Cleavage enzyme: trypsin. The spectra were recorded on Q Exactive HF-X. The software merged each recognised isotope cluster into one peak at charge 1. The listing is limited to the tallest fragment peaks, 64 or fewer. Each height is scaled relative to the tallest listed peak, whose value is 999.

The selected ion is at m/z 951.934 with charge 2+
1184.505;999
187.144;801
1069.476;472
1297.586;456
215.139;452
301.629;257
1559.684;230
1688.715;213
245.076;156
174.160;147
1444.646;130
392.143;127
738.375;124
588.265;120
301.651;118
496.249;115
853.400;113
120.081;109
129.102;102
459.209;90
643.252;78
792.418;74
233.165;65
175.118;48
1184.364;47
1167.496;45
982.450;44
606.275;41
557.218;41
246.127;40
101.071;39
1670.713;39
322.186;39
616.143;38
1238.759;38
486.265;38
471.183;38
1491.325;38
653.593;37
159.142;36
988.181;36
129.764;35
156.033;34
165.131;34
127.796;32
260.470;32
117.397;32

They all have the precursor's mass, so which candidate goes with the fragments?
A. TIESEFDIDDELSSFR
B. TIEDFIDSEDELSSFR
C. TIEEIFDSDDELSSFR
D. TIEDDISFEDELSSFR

Best fit: B
Looking at matched b and y ions, we get 8 for A, 15 for B, 8 for C and 11 for D.

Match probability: 99%
Ion assignments: {"1184.51": "y10", "187.14": "a2", "1069.48": "y9", "1297.59": "y11", "215.14": "b2", "1559.68": "y13", "1688.72": "y14", "245.08": "internal ED", "1444.65": "y12", "392.14": "internal EDF", "738.38": "y6", "588.27": "b5-H2O", "496.25": "y4", "853.40": "y7", "120.08": "imm(F)", "459.21": "b4", "175.12": "y1", "982.45": "y8", "606.28": "b5", "1670.71": "y14-H2O", "322.19": "y2"}